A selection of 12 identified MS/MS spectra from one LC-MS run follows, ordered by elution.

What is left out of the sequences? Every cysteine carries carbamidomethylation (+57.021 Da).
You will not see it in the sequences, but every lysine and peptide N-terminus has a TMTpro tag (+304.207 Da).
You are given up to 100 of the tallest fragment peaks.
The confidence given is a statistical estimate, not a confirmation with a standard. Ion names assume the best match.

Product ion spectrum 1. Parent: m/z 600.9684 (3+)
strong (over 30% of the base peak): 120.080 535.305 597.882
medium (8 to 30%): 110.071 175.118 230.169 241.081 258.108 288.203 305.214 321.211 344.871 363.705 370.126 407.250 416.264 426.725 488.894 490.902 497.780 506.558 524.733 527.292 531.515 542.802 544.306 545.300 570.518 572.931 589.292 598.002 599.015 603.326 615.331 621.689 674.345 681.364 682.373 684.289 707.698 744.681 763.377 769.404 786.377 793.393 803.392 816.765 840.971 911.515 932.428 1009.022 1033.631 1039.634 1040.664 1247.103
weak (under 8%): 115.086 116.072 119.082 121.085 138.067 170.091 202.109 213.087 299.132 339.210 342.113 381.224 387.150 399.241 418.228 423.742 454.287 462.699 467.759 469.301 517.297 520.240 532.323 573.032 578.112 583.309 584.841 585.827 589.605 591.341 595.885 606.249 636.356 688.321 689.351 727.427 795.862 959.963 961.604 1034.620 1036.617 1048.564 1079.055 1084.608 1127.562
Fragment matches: immonium F = 120.08; immonium F 13C = 121.09; y1 = 175.12; y2 = 288.20; whole tag = 305.21; internal QEE = 387.15; y3 = 416.26; b2-H2O = 517.30; y4-H2O = 527.29; b2 = 535.31; y4 = 545.30; y5 = 674.35; b3 = 682.37; b4 = 769.40; y6 = 803.39; b7 = 1127.56
Match: TEFSTQEEEQLR (very high, 99%)
Elemental formula: C70[13C]7H122N18[15N]2O29
Intensity explained: 26%
Neutral mass: 1799.883 Da

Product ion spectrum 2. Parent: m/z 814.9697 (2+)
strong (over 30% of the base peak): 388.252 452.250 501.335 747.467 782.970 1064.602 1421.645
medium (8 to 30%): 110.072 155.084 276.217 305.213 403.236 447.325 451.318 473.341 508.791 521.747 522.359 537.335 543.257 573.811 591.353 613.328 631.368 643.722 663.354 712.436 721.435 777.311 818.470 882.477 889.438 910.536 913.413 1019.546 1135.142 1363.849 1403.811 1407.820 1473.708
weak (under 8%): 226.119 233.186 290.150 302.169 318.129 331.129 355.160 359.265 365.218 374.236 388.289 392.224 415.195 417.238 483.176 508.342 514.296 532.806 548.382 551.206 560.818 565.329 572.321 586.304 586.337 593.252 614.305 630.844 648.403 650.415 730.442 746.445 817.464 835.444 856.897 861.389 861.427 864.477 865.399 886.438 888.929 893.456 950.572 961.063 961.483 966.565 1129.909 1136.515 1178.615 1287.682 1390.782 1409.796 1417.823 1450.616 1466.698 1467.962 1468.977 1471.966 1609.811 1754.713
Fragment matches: whole tag = 305.21; y4^2 = 374.24; internal PGYP = 415.20; y1 = 451.32; b1 = 452.25; b2-CH4SO = 501.34; y2 = 522.36; y7^2 = 532.81; a2 = 537.34; internal PGYPQ = 543.26; b2 = 565.33; y3 = 650.42; y4-NH3 = 730.44; y4 = 747.47; precursor-CH4SO^2 = 782.97; b5-CH4SO = 818.47; b5-H2O = 864.48; b5 = 882.48; y5 = 910.54; y7 = 1064.60; b8 = 1178.62
Match: M[Oxidation]IPGYPQAK (very high, 99%)
Elemental formula: C62[13C]14H123N13[15N]4O19S
Intensity explained: 42%
Neutral mass: 1627.925 Da

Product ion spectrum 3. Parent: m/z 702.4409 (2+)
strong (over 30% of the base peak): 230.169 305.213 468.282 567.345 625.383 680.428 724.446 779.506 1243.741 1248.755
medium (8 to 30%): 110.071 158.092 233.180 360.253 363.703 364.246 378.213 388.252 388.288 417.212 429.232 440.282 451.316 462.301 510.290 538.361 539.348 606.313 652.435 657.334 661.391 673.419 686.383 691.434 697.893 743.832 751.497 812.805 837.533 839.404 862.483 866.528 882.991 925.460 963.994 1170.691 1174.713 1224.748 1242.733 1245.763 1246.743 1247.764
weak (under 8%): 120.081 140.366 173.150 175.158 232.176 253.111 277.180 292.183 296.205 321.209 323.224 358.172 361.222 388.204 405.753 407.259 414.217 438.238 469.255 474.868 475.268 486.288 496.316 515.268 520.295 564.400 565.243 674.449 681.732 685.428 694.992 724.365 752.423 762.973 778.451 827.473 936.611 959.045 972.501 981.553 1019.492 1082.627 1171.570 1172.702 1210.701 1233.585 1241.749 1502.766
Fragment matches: whole tag = 305.21; a1 = 440.28; y1 = 451.32; b1 = 468.28; y2 = 538.36; a2 = 539.35; b2 = 567.35; y3 = 625.38; a3 = 652.44; b3 = 680.43; y4 = 724.45; a4 = 751.50; b4 = 779.51; y5 = 837.53; b5 = 866.53; y6 = 936.61
Match: YVIVSSK (very high, 99%)
Elemental formula: C53[13C]14H112N10[15N]4O17
Intensity explained: 41%
Neutral mass: 1402.867 Da

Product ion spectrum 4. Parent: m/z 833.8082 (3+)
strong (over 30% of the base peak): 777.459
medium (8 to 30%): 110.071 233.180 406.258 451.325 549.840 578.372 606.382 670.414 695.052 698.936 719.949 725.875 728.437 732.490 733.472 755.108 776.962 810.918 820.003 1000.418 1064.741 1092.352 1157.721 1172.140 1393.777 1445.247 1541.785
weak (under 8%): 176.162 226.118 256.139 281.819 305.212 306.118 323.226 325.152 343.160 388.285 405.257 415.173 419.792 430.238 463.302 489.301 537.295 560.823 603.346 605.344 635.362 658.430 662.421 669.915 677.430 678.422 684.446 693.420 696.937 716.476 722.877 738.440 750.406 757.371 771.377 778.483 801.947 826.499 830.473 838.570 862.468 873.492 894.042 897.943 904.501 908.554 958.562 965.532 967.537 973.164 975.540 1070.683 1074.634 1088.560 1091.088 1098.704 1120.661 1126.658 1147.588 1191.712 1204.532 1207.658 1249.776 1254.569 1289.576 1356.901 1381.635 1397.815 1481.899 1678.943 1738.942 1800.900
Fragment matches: immonium H = 110.07; whole tag = 305.21; b1 = 406.26; y1 = 451.33; b7^2 = 605.34; y4 = 732.49; b10^2 = 771.38; b5-NH3 = 967.54; b10 = 1541.79
Match: TVWHRPQGCDIIPLAK (high, 90%)
Elemental formula: C101[13C]14H185N27[15N]4O28S
Intensity explained: 10%
Neutral mass: 2498.403 Da

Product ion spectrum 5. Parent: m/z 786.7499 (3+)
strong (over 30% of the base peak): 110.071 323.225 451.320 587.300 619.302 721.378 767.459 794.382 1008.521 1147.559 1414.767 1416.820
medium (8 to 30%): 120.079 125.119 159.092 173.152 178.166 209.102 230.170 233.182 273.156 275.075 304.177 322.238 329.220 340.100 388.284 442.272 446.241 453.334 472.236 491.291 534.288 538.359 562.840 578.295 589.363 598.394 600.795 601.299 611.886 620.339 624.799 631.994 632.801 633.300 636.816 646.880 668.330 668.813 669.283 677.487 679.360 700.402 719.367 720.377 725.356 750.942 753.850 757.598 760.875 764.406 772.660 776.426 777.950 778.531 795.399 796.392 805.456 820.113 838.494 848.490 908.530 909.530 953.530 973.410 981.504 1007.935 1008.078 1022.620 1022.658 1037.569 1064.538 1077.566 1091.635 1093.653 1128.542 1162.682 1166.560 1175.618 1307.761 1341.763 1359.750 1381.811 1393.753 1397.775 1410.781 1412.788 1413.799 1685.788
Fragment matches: immonium H = 110.07; immonium W = 159.09; y1 = 451.32; b1 = 491.29; y2 = 538.36; b2 = 620.34; b7^2 = 633.30; b8^2 = 668.81; b3 = 721.38; b9^2 = 725.36; b10^2 = 760.88; y5 = 767.46; b11^2 = 796.39; y6 = 838.49; y7 = 909.53; b5 = 981.50; y8 = 1022.62; b6-CH4SO = 1064.54; y9 = 1093.65; b6 = 1128.54; y11-H2O = 1359.75
Match: WETPYM[Oxidation]HALAAAASSK (very high, 99%)
Elemental formula: C94[13C]14H166N22[15N]4O30S
Intensity explained: 27%
Neutral mass: 2357.228 Da

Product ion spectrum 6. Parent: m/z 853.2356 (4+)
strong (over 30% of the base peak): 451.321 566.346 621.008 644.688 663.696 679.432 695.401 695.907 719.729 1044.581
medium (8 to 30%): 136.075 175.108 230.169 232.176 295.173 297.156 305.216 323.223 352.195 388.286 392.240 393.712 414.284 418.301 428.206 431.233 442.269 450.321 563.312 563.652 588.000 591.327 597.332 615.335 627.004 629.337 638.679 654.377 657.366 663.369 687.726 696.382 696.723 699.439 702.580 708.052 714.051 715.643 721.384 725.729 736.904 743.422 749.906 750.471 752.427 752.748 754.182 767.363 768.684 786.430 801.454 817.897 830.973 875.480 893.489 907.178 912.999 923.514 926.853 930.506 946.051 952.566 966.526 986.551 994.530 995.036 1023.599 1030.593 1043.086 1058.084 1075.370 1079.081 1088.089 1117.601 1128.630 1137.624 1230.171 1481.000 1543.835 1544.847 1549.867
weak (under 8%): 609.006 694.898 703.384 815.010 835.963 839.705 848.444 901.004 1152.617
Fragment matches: b2^2 = 295.17; whole tag = 305.22; b3^2 = 352.20; b4-H2O^2 = 393.71; a1 = 414.28; b5^2 = 431.23; b1 = 442.27; y1 = 451.32; b10^3 = 563.65; y2 = 566.35; b11^3 = 597.33; b12^3 = 621.01; b13^3 = 644.69; b14^3 = 663.70; y3 = 679.43; b7^2 = 695.91; b15^3 = 696.72; b3 = 703.38; b16^3 = 725.73; y4 = 750.47; b4-H2O = 786.43; b9^2 = 801.45; b10-H2O^2 = 835.96; y6 = 952.57; b13^2 = 966.53; b14^2 = 995.04; y7 = 1023.60; b15^2 = 1044.58; b16-H2O^2 = 1079.08; b16^2 = 1088.09; b17-H2O^2 = 1128.63; b17^2 = 1137.62
Match: HFNTGPKPNSTAAGVSVIATTALDK (very high, 99%)
Elemental formula: C133[13C]21H252N34[15N]6O45
Intensity explained: 50%
Neutral mass: 3408.913 Da

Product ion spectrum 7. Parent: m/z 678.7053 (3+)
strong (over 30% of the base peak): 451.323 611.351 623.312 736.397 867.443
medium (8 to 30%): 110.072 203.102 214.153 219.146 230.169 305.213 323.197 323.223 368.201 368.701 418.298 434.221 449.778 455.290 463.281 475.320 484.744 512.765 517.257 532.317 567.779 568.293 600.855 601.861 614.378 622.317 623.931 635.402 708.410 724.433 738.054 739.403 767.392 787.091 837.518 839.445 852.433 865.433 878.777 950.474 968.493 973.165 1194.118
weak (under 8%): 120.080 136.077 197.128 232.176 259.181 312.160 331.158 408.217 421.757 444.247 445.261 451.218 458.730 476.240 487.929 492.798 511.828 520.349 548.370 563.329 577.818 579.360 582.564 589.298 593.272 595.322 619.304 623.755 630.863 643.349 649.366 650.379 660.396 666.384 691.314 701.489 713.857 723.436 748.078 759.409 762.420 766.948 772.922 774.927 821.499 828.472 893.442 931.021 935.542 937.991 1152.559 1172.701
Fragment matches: whole tag = 305.21; internal TTQ = 331.16; internal TTQL = 444.25; y1 = 451.32; b2 = 463.28; a3 = 595.32; y2 = 611.35; b3 = 623.31; y3 = 724.43; b4 = 736.40; y4 = 837.52; a5 = 839.45; b5 = 867.44; b6-H2O = 950.47; b6 = 968.49
Match: SACLMTTQLICK (very high, 99%)
Elemental formula: C74[13C]14H154N18[15N]4O25S3
Intensity explained: 38%
Neutral mass: 2033.094 Da

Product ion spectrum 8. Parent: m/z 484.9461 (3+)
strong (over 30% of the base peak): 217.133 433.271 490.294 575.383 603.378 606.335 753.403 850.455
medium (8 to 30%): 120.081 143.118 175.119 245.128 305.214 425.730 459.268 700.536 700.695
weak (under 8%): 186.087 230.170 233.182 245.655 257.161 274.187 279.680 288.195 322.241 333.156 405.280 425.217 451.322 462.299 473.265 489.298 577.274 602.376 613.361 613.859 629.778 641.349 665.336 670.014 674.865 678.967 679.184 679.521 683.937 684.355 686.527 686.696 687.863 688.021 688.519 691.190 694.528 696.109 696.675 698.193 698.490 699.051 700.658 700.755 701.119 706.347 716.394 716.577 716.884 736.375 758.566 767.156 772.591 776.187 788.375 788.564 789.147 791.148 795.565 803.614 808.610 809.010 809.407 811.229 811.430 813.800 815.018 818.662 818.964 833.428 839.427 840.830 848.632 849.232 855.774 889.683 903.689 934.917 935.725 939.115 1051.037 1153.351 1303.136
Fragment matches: immonium F = 120.08; y1 = 175.12; internal GQ = 186.09; internal PF-CO = 217.13; internal PF = 245.13; y2-NH3 = 257.16; y2 = 274.19; whole tag = 305.21; internal FGQ = 333.16; a1 = 405.28; y7^2 = 425.73; b1 = 433.27; y4 = 459.27; a2 = 462.30; b2-NH3 = 473.27; b2 = 490.29; a3 = 575.38; internal PFFGQ = 577.27; b3 = 603.38; y5 = 606.34; y6-NH3 = 736.38; y6 = 753.40; y7-NH3 = 833.43; y7 = 850.46
Match: QGIPFFGQVR (very high, 99%)
Elemental formula: C62[13C]7H106N16[15N]2O16
Intensity explained: 66%
Neutral mass: 1451.816 Da

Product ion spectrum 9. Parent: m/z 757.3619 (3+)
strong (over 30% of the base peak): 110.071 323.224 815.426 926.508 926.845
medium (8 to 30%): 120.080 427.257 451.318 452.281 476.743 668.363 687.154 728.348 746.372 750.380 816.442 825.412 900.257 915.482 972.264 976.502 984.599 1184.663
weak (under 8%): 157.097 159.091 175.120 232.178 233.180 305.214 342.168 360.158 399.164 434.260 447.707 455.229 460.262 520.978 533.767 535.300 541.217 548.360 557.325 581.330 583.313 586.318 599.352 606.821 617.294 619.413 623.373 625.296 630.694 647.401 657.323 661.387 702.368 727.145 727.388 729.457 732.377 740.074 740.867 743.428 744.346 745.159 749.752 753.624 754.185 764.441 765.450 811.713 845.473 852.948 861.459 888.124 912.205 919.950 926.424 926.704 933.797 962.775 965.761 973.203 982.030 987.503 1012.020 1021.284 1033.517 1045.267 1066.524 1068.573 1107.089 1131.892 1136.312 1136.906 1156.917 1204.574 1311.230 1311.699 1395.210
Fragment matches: immonium H = 110.07; immonium F = 120.08; y1 = 175.12; whole tag = 305.21; b1 = 434.26; b5^2 = 476.74; b6^2 = 533.77; b2 = 581.33; b3 = 668.36; b9^2 = 728.35; y6 = 744.35; b4 = 815.43; y8-NH3 = 926.42; b6 = 1066.52; y10 = 1204.57
Match: EFSFHNFNQAFGFMSR (very high, 99%)
Elemental formula: C99[13C]7H145N25[15N]2O27S
Intensity explained: 22%
Neutral mass: 2269.064 Da

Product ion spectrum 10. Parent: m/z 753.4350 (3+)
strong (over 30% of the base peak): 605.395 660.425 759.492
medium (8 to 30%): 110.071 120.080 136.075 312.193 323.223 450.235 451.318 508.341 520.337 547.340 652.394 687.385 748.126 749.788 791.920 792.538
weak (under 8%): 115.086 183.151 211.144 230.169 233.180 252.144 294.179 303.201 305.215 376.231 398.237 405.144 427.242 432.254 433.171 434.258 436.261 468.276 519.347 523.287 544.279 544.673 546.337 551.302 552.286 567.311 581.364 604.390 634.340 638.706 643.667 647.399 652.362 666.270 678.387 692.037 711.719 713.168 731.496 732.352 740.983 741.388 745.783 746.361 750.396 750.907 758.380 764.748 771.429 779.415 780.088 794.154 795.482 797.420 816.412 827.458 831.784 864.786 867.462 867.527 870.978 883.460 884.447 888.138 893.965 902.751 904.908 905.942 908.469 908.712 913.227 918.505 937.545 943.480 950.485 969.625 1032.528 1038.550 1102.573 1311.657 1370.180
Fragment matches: immonium Y = 136.08; internal PLT-H2O = 294.18; y3^2 = 303.20; whole tag = 305.22; internal PLT = 312.19; b1 = 434.26; y1 = 451.32; y2 = 508.34; a2 = 519.35; b2 = 547.34; y7^2 = 551.30; y3 = 605.40; b3 = 660.43; a4 = 731.50; y11^2 = 750.40; b4 = 759.49; y5 = 867.53; b6 = 969.63
Match: ELLVPLTSSM[Oxidation]YVPGK (very high, 99%)
Elemental formula: C91[13C]14H174N18[15N]4O29S
Intensity explained: 43%
Neutral mass: 2257.283 Da

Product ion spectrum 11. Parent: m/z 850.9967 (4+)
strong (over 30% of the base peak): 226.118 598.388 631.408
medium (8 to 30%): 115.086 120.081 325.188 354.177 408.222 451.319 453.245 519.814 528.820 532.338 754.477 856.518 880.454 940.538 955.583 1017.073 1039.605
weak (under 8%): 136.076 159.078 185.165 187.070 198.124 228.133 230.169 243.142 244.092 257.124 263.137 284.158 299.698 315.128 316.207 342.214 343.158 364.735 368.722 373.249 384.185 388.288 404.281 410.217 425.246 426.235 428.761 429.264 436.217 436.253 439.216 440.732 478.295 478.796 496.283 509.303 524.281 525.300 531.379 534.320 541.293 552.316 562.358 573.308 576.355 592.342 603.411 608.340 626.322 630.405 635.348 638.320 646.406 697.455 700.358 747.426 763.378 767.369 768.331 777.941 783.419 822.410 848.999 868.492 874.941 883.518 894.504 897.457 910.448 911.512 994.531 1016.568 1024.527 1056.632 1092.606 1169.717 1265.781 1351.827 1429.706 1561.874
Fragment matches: immonium F = 120.08; internal GE = 187.07; internal PQ-CO = 198.12; internal PQ = 226.12; internal QV = 228.13; internal GGE = 244.09; internal GAQ = 257.12; y2^2 = 299.70; internal AGGE = 315.13; internal QVP = 325.19; internal VGEG = 343.16; internal PGAQ = 354.18; b1 = 404.28; internal PQVT = 426.24; y1 = 451.32; internal QVPQ = 453.25; internal PGAQVA = 524.28; b2 = 532.34; y2 = 598.39; a3 = 603.41; b3 = 631.41; y3 = 697.46; y4 = 754.48; b5 = 856.52; y5 = 883.52; y6 = 940.54; b6 = 955.58; y18^2 = 1016.57; y18^2 13C = 1017.07; y7 = 1039.61; b7 = 1056.63; b8 = 1169.72; y9 = 1265.78; b10-H2O = 1351.83; y13-H2O = 1561.87
Match: VQVPQVTLSLPGAQVAGGELLVGEGVFK (very high, 99%)
Elemental formula: C143[13C]14H260N34[15N]4O44
Intensity explained: 61%
Neutral mass: 3399.958 Da

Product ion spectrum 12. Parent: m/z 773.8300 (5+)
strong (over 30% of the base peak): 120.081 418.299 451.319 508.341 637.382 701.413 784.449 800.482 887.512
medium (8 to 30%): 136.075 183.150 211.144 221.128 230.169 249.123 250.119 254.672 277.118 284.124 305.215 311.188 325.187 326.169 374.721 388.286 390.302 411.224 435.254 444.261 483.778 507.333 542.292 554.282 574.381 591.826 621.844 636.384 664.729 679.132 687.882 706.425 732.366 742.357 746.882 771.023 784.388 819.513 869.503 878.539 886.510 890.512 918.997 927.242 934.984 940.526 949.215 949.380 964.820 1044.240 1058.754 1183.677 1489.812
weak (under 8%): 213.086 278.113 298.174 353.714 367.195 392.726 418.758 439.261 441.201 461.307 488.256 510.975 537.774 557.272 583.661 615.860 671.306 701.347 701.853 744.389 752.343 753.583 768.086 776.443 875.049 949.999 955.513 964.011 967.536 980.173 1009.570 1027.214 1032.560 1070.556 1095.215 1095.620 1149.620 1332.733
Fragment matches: immonium F = 120.08; immonium Y = 136.08; internal PI-CO = 183.15; internal PI = 211.14; internal PD = 213.09; internal FT-CO = 221.13; internal FT = 249.12; internal NY-CO = 250.12; y2^2 = 254.67; internal FE = 277.12; internal NY = 278.11; internal PAD = 284.12; internal SPI = 298.17; whole tag = 305.22; internal PIN = 325.19; internal PDL = 326.17; a1 = 390.30; y4^2 = 392.73; b1 = 418.30; y1 = 451.32; y2 = 508.34; internal PDLLD = 554.28; y3 = 637.38; internal PDLLDF = 701.35; b4 = 701.41; internal CLK = 706.43; y4 = 784.45; b5 = 800.48; b6-H2O = 869.50; b6 = 887.51; y12^2 = 1009.57; y6 = 1032.56; y20^2 = 1489.81
Match: LPADVSPINYSLCLKPDLLDFTFEGK (high, 90%)
Elemental formula: C160[13C]21H285N33[15N]6O50S
Intensity explained: 58%
Neutral mass: 3864.114 Da

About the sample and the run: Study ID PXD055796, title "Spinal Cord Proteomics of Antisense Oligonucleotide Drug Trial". Sample origin: Homo sapiens. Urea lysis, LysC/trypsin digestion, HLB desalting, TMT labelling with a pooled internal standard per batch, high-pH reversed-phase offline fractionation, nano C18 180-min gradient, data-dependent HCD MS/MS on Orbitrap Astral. Recorded for this sample: run type: fraction series; material: spinal cord tissue; extract: high-pH reversed-phase peptide fraction; fraction: 24. Digest: trypsin. MS/MS on Orbitrap Astral, fragmentation by HCD.